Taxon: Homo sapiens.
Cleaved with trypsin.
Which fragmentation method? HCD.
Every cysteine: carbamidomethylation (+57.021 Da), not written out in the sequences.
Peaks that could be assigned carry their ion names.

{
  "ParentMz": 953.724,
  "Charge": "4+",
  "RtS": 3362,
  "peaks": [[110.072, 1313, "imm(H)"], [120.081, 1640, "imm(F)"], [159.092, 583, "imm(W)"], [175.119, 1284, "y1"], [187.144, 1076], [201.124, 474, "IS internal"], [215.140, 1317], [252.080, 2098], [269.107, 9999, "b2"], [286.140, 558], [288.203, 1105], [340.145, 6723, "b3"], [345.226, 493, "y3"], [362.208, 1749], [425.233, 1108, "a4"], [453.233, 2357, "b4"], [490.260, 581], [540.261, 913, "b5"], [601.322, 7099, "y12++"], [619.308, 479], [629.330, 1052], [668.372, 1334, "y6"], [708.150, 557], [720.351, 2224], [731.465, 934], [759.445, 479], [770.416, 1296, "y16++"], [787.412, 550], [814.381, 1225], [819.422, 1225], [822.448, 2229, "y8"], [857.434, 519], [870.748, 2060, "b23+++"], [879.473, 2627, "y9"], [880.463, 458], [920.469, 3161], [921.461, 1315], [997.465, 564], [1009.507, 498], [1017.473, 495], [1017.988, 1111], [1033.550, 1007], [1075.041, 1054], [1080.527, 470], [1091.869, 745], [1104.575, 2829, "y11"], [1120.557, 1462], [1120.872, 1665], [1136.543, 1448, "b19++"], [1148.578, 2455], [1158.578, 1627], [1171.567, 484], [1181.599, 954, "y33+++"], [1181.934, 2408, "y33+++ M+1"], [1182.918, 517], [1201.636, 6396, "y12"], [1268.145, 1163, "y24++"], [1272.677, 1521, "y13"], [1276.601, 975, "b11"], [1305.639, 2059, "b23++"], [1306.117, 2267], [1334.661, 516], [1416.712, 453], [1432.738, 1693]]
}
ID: MHAISGWQAFFPMHFQAFHPAVAPPQGPGPPELGR isolated at M+1
Confidence: high, 90%
Modified residues: none
Matched intensity: 60%
Bonds covered: 14 of 34
Protein match: Chondroitin sulfate synthase 2 (CHPF, Q8IZ52)
Species: Homo sapiens
Measured neutral mass: 3810.867 Da (M+1 peak)